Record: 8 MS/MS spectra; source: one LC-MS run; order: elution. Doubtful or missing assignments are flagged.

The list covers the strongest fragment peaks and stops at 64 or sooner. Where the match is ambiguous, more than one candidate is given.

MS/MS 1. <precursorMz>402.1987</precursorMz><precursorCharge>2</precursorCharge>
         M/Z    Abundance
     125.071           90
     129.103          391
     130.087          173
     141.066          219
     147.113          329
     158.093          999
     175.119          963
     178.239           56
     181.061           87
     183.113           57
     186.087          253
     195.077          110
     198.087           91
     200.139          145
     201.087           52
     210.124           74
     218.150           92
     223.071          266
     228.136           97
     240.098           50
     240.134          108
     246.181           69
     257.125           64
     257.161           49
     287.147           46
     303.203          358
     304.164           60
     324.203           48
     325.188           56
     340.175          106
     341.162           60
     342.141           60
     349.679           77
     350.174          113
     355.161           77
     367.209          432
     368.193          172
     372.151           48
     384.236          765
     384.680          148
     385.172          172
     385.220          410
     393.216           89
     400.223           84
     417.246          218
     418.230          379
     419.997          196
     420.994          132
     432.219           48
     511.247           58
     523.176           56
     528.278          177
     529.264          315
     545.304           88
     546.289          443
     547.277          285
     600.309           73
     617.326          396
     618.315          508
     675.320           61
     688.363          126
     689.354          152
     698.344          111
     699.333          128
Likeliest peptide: NAAEN(+0.98)GVK, highly likely, 85%; else N(+0.98)AAENGVK, less likely, 10%
The doubt is over which residue is modified.
Mass error: +0.9 ppm | Order not shown by the fragments: N1-A2
Explained peaks (best match): y1+ (147.113), y2+ (246.181), y3+ (303.203), y4+ (418.230), y5+ (547.277), y6+ (618.315), b2+ (186.087), b3+ (257.125), y1-H2O+ (129.103), y1-NH3+ (130.087), y4-H2O+ (400.223), y5-H2O+ (529.264), b3-NH3+ (240.098), a2+ (158.093)

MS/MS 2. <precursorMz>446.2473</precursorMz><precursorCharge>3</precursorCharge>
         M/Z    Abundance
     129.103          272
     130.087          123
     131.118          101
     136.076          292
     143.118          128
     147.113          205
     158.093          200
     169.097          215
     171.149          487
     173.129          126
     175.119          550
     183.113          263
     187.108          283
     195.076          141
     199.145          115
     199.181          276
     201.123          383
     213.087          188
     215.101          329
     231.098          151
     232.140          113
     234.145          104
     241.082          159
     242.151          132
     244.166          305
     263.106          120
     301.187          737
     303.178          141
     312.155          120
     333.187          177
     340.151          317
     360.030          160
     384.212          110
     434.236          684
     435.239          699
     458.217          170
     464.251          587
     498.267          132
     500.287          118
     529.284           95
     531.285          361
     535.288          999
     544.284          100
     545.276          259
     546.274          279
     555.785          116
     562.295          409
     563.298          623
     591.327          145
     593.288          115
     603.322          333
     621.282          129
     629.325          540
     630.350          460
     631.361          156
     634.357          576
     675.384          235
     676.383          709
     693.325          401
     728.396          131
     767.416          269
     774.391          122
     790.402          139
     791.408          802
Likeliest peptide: ILTNQHVVEGAR, almost certain, 99%
Mass error: -4.4 ppm | Order not shown by the fragments: T3-Q5, V8-E9, G10-A11
Explained peaks: y1+ (175.119), y3+ (303.178), y5+ (531.285), y6+ (630.350), y7+ (767.416), y7++ (384.212), y10++ (555.785), y1-NH3+ (158.093), y11-H2O++ (603.322), a2+ (199.181)

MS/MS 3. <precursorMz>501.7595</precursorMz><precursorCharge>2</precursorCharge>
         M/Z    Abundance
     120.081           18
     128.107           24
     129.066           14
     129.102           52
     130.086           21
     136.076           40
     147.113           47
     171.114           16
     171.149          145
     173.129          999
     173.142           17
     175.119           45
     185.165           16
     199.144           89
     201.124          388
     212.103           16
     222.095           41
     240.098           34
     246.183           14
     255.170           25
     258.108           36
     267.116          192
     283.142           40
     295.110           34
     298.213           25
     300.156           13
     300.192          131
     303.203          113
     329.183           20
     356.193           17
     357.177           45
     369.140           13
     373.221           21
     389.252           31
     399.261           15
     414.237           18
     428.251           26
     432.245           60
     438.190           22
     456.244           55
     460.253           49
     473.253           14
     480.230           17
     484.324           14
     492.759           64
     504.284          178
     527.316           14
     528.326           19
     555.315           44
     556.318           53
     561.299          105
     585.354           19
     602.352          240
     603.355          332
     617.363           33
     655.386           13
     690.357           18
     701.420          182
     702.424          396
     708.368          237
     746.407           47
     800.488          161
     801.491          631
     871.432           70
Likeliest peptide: QQEIDTIR, more likely than not, 70%
Explained peaks: y1+ (175.119), y3+ (389.252), y4+ (504.284), y5+ (617.363), y6+ (746.407), b2-NH3+ (240.098), b3-NH3+ (369.140), p-H2O++ (492.759)

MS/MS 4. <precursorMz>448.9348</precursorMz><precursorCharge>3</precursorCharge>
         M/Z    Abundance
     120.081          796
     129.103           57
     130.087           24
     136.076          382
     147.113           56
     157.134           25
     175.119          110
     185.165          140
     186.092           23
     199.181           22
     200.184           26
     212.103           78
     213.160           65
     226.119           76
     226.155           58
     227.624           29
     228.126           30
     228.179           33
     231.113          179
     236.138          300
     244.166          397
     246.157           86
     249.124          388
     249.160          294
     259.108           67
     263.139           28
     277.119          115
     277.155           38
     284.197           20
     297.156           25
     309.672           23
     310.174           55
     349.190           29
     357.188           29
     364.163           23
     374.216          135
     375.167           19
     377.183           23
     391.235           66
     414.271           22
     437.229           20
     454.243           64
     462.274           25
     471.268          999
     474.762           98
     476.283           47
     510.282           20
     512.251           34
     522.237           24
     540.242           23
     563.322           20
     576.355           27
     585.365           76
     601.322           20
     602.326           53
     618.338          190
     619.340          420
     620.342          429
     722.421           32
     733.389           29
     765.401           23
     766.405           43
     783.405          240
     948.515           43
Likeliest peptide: LVLAPEHPLVEK, more likely than not, 80%
Explained peaks: y1+ (147.113), y5+ (585.365), y6+ (722.421), y8+ (948.515), y8++ (474.762), y9++ (510.282), b2+ (213.160), y1-H2O+ (129.103), y1-NH3+ (130.087), a2+ (185.165)

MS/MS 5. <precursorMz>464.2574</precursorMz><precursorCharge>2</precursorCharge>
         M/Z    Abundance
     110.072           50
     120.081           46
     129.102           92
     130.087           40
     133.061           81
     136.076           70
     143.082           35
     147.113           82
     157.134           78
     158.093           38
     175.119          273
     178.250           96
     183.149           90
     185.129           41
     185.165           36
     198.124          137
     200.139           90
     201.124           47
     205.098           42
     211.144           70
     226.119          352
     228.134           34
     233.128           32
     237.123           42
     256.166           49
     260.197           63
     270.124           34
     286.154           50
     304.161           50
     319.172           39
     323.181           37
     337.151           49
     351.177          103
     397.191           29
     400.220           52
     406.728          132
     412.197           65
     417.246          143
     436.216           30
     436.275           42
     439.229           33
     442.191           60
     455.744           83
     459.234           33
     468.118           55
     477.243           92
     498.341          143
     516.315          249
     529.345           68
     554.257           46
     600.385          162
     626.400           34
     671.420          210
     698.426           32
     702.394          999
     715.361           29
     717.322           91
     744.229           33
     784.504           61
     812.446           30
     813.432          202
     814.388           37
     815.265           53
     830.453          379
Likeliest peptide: PQWVIER, almost certain, 99%
Mass error: +3.1 ppm | Order not shown by the fragments: none
Explained peaks: y1+ (175.119), y2+ (304.161), y3+ (417.246), y4+ (516.315), y5+ (702.394), y6+ (830.453), b2+ (226.119), b3+ (412.197), y1-NH3+ (158.093), y2-H2O+ (286.154), y3-NH3+ (400.220), y6-H2O+ (812.446), y6-NH3+ (813.432), y6-H2O++ (406.728), a2+ (198.124), p-NH3++ (455.744)

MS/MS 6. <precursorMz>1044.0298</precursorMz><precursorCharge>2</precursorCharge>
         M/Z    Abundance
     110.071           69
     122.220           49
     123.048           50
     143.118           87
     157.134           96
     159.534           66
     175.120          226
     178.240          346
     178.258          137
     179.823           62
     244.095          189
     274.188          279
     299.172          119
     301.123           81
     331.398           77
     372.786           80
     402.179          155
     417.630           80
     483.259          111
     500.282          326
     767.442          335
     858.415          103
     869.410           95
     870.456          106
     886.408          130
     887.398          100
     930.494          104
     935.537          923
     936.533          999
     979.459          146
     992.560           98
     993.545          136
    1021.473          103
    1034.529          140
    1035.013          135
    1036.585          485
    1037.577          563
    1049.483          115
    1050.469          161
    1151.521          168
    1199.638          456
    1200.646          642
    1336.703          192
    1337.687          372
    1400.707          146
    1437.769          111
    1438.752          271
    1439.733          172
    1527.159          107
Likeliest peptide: ALNEGYTHYTPAPGLPEVR at M+2, almost certain, 99%
Order not shown by the fragments: A1-N3, E4-Y6, P11-A12, P13-L15, P16-E17
Explained peaks: y1+ (175.120), y2+ (274.188), y4+ (500.282), y7+ (767.442), y9+ (935.537), y10+ (1036.585), y11+ (1199.638), y12+ (1336.703), y13+ (1437.769), b3+ (299.172), b8+ (886.408), b9+ (1049.483), y4-NH3+ (483.259), a2+ (157.134), a8+ (858.415), a9+ (1021.473), p-NH3++ (1034.529), internal YTH (402.179), immonium H (110.071), y9+ isotope (936.533), y11+ isotope (1200.646)

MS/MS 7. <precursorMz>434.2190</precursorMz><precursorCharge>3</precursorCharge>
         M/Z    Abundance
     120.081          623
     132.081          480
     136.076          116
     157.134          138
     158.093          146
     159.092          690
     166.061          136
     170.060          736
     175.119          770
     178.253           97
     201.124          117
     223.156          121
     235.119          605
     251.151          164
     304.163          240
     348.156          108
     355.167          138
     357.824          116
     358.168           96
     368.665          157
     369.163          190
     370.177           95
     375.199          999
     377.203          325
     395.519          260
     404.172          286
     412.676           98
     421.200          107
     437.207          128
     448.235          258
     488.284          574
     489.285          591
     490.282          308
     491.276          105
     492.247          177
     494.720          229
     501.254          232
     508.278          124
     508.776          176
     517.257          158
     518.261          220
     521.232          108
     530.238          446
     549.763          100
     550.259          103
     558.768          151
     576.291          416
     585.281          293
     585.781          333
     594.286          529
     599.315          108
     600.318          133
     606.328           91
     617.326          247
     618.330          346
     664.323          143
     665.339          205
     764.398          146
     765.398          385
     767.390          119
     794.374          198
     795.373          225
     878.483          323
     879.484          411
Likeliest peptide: unknown

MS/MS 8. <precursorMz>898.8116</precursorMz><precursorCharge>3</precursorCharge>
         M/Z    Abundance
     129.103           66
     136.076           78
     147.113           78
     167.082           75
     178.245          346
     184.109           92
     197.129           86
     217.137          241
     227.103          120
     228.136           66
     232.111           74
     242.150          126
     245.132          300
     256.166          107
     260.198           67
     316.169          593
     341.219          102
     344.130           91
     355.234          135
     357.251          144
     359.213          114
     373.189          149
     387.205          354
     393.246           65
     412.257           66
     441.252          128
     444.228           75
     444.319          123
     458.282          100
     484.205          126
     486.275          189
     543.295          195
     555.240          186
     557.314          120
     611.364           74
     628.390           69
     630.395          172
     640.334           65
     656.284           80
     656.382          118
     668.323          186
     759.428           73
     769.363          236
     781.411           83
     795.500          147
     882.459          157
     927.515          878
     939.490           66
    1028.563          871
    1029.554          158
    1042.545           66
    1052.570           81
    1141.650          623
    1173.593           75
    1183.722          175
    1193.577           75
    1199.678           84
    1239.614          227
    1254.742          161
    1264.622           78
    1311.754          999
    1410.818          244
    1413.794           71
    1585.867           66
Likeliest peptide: QMTVSTFAEITATEPYKPLVEPLK at M+1, highly likely, 90%
Order not shown by the fragments: Q1-A12, T13-E14, P15-K17, P18-E21
Explained peaks: y1+ (147.113), y2+ (260.198), y3+ (357.251), y7+ (795.500), y10+ (1183.722), y12+ (1413.794), y1-H2O+ (129.103), b3-NH3+ (344.130), a2+ (232.111), immonium Y (136.076)

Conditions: Taxon: Moorella thermoacetica ATCC 39073. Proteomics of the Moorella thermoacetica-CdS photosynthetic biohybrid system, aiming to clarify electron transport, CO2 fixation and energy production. Conditions of this sample: strain: ATCC 39073. Enzyme used for proteolysis: trypsin. Peptides were fragmented with HCD and the spectra were recorded on Orbitrap Fusion Lumos.